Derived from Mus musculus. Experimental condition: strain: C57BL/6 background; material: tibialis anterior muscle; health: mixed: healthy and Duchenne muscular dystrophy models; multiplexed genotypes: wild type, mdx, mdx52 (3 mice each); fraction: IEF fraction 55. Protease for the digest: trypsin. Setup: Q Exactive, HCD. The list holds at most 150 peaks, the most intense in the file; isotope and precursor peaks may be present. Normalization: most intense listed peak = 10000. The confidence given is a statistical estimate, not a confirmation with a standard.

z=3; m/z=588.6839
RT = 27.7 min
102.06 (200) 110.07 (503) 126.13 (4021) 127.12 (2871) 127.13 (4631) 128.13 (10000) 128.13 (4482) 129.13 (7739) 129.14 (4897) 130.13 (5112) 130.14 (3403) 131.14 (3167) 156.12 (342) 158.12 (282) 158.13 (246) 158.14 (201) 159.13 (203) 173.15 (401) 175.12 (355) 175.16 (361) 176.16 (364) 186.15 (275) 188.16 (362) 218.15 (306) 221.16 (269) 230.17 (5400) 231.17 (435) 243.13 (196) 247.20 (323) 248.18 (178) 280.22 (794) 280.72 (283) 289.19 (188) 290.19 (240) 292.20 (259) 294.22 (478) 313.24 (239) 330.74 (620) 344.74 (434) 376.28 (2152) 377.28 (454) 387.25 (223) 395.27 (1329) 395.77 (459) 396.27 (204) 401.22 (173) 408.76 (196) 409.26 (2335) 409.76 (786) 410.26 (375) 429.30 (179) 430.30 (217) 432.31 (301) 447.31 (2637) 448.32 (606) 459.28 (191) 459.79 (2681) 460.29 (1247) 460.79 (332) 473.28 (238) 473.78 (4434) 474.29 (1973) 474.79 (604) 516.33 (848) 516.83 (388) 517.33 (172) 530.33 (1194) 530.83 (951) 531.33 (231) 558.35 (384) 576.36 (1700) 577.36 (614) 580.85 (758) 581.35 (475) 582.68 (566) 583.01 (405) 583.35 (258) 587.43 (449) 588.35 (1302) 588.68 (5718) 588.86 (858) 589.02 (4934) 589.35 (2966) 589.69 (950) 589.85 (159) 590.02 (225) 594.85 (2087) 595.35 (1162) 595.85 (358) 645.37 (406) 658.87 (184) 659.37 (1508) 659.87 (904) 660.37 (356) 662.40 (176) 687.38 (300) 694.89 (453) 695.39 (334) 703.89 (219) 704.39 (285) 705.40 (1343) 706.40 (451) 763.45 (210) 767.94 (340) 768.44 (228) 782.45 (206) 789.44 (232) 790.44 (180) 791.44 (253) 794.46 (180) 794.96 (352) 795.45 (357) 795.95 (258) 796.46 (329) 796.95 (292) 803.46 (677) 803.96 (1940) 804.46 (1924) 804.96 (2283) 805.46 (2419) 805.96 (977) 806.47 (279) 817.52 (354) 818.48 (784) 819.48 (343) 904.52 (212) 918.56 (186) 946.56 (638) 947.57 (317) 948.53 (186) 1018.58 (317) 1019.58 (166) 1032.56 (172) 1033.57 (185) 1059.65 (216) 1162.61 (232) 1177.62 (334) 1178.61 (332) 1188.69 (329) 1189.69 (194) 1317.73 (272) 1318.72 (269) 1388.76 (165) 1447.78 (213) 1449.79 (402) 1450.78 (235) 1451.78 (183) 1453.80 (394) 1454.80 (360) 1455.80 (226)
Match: [TMT6plex]-K[TMT6plex]GTVASGEEAK[TMT6plex]
Certainty: 80%
Alternatives: none of these (20%)
Fragment annotation:
102.06: imm(E)
126.13: reporter ion
127.12: reporter ion
127.13: reporter ion
128.13: reporter ion
128.13: reporter ion
129.13: reporter ion
129.14: reporter ion
130.13: reporter ion
130.14: reporter ion
131.14: reporter ion
230.17: whole tag
231.17: whole tag isotope
294.22: b1 2+
376.28: y1
377.28: y1 isotope
447.31: y2
448.32: y2 isotope
530.33: b7 2+
530.83: b7 2+ isotope
531.33: b7 2+ 2nd isotope
558.35: y3-H2O
576.36: y3
577.36: y3 isotope
582.68: p-H2O 3+
583.01: p-H2O 3+ isotope
583.35: p-H2O 3+ 2nd isotope
588.68: p 3+
589.02: p 3+ isotope
589.35: p 3+ 2nd isotope
589.69: p 3+ 3rd isotope
594.85: b8 2+
595.35: b8 2+ isotope
595.85: b8 2+ 2nd isotope
659.37: b9 2+
659.87: b9 2+ isotope
660.37: b9 2+ 2nd isotope
687.38: y4-H2O
694.89: b10 2+
695.39: b10 2+ isotope
705.40: y4
706.40: y4 isotope
1059.65: b7
1177.62: y10
1178.61: y10 isotope
1188.69: b8
1189.69: b8 isotope
1317.73: b9
1318.72: b9 isotope
1388.76: b10